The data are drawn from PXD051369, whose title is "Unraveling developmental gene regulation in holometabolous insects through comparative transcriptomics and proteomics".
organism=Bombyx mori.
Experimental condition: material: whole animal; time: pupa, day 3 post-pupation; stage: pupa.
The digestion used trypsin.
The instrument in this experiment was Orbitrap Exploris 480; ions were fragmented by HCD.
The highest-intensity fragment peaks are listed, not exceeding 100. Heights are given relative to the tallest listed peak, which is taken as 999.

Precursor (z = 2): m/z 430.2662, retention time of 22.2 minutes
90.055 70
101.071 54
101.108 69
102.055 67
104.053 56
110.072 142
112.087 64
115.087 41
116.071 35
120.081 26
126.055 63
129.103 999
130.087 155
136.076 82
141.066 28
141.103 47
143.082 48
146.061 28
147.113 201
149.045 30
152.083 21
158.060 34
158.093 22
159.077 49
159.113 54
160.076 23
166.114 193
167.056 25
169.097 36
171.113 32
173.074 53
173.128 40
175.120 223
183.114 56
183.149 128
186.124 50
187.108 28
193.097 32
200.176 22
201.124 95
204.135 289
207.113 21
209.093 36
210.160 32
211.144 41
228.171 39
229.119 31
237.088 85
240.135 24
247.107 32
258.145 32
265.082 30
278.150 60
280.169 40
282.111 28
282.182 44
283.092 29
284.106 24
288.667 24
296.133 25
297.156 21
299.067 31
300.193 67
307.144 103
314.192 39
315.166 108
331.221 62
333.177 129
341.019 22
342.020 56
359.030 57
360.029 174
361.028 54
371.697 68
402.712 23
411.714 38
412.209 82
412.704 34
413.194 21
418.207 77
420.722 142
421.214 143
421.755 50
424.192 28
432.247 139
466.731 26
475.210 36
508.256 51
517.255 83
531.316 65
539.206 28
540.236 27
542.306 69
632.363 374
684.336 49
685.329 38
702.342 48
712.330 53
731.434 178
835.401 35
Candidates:
1) KVTVVEGK: 99%
Mods: none
Precursor mass error: +0.4 ppm
Explained intensity: 42%
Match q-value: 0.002
Peak labels: 101.108 [a1], 102.055 [Imm-E], 129.103 [y1-H2O], 130.087 [y1-NH3], 147.113 [y1], 186.124 [y2-H2O], 187.108 [y2-NH3], 200.176 [a2], 204.135 [y2], 210.160 [b2-H2O], 211.144 [b2-NH3], 228.171 [b2], 282.182 [int. VTV-H2O], 300.193 [int. VTV], 315.166 [y3-H2O], 333.177 [y3], 421.755 [precursor-NH3^2], 432.247 [y4], 531.316 [y5], 632.363 [y6], 731.434 [y7]